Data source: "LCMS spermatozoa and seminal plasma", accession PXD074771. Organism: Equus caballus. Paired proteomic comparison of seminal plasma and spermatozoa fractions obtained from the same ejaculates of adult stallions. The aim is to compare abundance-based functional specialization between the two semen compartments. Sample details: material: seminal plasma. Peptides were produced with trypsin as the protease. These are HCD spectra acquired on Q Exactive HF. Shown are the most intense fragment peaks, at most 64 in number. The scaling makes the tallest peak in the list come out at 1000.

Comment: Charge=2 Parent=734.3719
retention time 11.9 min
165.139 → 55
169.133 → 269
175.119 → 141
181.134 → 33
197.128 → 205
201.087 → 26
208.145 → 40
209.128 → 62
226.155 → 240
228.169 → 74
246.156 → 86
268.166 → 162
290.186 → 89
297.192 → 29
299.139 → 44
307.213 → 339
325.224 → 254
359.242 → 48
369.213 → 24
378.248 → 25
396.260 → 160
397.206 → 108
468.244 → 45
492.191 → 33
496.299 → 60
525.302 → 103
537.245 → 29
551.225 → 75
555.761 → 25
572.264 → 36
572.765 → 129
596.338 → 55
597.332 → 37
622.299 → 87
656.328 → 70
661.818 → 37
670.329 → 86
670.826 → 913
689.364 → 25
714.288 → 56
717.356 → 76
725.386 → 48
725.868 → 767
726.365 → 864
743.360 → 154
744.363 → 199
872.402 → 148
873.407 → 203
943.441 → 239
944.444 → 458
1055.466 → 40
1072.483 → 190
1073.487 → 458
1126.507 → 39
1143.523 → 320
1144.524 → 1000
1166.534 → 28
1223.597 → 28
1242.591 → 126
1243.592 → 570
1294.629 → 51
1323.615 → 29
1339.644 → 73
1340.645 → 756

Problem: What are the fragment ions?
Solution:
| m/z | ion |
|---|---|
| 175.119 | y(1) |
| 208.145 | b(2)-H2O |
| 209.128 | b(2)-NH3 |
| 226.155 | b(2) |
| 246.156 | y(2) |
| 268.166 | int(PVA) |
| 307.213 | b(3)-H2O |
| 325.224 | b(3) |
| 359.242 | y(3) |
| 378.248 | b(4)-H2O |
| 396.260 | b(4) |
| 397.206 | int(PVAE) |
| 468.244 | int(PVAEA) |
| 496.299 | y(4) |
| 525.302 | b(5) |
| 572.264 | y(10)++ |
| 596.338 | b(6) |
| 656.328 | y(5) |
| 670.329 | y(12)++ |
| 725.386 | b(7) |
| 743.360 | y(6) |
| 872.402 | y(7) |
| 943.441 | y(8) |
| 1055.466 | y(9)-NH3 |
| 1072.483 | y(9) |
| 1143.523 | y(10) |
| 1242.591 | y(11) |
| 1339.644 | y(12) |

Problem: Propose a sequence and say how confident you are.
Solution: {"KPVAEAESC(cam)HLAR": "confident"}